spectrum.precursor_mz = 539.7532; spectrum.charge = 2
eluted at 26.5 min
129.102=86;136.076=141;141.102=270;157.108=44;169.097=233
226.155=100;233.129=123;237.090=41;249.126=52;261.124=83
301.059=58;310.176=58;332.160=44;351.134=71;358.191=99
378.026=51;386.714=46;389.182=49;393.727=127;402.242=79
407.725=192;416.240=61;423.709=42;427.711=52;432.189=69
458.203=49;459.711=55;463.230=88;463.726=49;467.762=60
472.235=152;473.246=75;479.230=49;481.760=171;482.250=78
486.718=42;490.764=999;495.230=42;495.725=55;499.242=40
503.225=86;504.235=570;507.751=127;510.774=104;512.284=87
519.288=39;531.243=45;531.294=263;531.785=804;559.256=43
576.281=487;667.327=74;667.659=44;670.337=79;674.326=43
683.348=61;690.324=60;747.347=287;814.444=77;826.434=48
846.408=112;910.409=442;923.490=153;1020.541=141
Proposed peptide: APYGNPKNM[+15.9949]A - secure, 99%
Mods: oxidation on M9
Precursor error: +0.5 ppm
Backbone bonds with an ion: 9 of 9
Source protein: Protein FAM168A (FAM168A, Q92567)
Residues: 12-21
Measured neutral mass: 1077.492 Da
Order not fixed by the main ion series: none
Peak identities: y2 (237.090), y3 (351.134), y4 (479.230), y5 (576.281), y6 (690.324), y7 (747.347), y8 (910.409), y9 2+ (504.235), b2 (169.097), b3 (332.160), b4 (389.182), b5 (503.225), b9 2+ (495.230), y5-CH4SO (512.284), y5-NH3 (559.256), y7-CH4SO (683.348), y8-CH4SO (846.408), y9-CH4SO 2+ (472.235), y9-NH3 2+ (495.725), b9-NH3 2+ (486.718), a2 (141.102), precursor-CH4SO 2+ (507.751), precursor-NH3 2+ (531.243), int(PYGN) (432.189), Imm-Y (136.076)

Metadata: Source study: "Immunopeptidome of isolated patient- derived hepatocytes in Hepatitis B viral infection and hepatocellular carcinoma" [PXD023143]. Origin (species): Homo sapiens. Recorded for this sample: extract: HLA-I bound peptides (immunoprecipitation). Protease digestion: not performed. Fragment spectra were generated by HCD and measured on Orbitrap Fusion Lumos.